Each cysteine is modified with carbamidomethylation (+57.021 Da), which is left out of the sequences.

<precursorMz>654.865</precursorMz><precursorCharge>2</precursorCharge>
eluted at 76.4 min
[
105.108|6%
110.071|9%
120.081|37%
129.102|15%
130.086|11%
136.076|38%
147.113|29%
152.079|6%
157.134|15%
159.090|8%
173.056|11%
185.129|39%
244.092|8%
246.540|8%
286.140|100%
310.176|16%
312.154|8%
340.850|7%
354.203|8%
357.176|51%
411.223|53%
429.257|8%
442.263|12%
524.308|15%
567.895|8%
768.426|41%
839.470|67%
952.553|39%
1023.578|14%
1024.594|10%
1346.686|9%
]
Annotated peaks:
m/z 147.113: y1
m/z 310.176: y2
m/z 411.223: y3
m/z 524.308: y4
m/z 768.426: y6
m/z 839.470: y7
m/z 952.553: y8
m/z 173.056: b2
m/z 286.140: b3
m/z 357.176: b4
m/z 129.102: y1-H2O
m/z 130.086: y1-NH3
m/z 157.134: internal LA-CO
m/z 185.129: internal LA
m/z 429.257: internal LALM
m/z 136.076: immonium Y
Candidate peptides:
1) GDLALALMITYK, 0.99
Modifications: none | Molecular formula: C60H101N13O17S | Share of listed intensity explained: 77% | Protein match: Zinc finger SWIM domain-containing protein 8 (ZSWIM8, A7E2V4) | Measured neutral mass: 1307.715 Da | Residues whose order the peaks leave open: G1-D2, L7-M8

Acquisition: The sample was obtained from Homo sapiens. Recorded for this sample: material: cells; method: Q Exactive LC-MS/MS. Fragmented by HCD.